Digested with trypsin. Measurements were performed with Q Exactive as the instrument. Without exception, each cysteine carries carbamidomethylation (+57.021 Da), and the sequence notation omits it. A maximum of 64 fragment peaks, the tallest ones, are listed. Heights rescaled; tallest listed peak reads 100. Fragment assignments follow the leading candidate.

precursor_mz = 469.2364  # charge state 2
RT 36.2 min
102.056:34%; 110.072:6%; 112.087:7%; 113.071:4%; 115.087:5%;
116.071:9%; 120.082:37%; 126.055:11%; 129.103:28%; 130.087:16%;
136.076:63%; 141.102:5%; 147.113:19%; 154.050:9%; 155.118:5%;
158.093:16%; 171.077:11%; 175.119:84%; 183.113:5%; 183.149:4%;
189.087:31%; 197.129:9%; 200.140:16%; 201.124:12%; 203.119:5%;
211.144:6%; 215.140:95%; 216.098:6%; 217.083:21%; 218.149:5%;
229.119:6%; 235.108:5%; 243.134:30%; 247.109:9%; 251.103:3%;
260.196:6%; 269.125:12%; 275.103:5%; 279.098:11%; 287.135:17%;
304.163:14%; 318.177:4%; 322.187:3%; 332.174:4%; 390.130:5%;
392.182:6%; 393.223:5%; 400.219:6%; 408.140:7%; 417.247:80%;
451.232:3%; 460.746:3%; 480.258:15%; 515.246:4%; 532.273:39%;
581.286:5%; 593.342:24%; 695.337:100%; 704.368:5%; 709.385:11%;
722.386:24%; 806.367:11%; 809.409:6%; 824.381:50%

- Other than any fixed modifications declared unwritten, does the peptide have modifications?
  None to report.

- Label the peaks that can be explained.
  175.12,y1
304.16,y2
417.25,y3
532.27,y4
695.34,y5
824.38,y6
243.13,b2
158.09,y1-NH3
287.14,y2-NH3
400.22,y3-NH3
515.25,y4-NH3
806.37,y6-H2O
215.14,a2
201.12,DI-CO internal
229.12,DI internal
251.10,YD-CO internal
279.10,YD internal
390.13,EYD-H2O internal
392.18,YDI internal
408.14,EYD internal
102.06,E immonium
112.09,R-NH3 immonium
136.08,Y immonium

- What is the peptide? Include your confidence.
  LEYDIER
Match probability: 99%

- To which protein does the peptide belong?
  YbbR-like domain-containing protein (FUT82_13525, A0A0B7GU25, Treponema phagedenis), residues 129 to 135.